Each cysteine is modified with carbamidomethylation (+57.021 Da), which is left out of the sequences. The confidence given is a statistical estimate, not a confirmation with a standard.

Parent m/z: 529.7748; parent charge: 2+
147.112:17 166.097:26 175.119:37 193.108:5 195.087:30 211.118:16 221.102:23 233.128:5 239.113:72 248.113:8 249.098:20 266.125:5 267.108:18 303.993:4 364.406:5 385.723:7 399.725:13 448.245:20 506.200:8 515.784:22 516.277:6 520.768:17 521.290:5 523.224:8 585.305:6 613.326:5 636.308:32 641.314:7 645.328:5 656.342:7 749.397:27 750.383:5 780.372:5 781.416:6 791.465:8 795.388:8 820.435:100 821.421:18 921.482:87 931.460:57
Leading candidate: HTAIICTSR (secure, 99%)
Modifications: only the fixed ones
Calculated mass: 1057.5339 Da
Precursor error: +1.1 ppm
Intensity explained: 55%
Backbone bonds with an ion: 6 of 8
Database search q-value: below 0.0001
Protein match: Trafficking protein particle complex subunit 8 (TRAPPC8, Q9Y2L5)
Residues: 1069-1077
Neutral mass: 1057.535 Da
Explained peaks: [(175.119, "y1"), (211.118, "a2"), (221.102, "b2-18"), (239.113, "b2"), (506.200, "y4-17"), (520.768, "p-18(2+)"), (523.224, "y4"), (636.308, "y5"), (749.397, "y6"), (820.435, "y7"), (921.482, "y8")]

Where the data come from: Sample: Homo sapiens. Recorded for this sample: material: primary meningeal cells; extract: tryptic digest, total proteome. Digestion was done with trypsin. The experiment used Q Exactive HF as its mass spectrometer.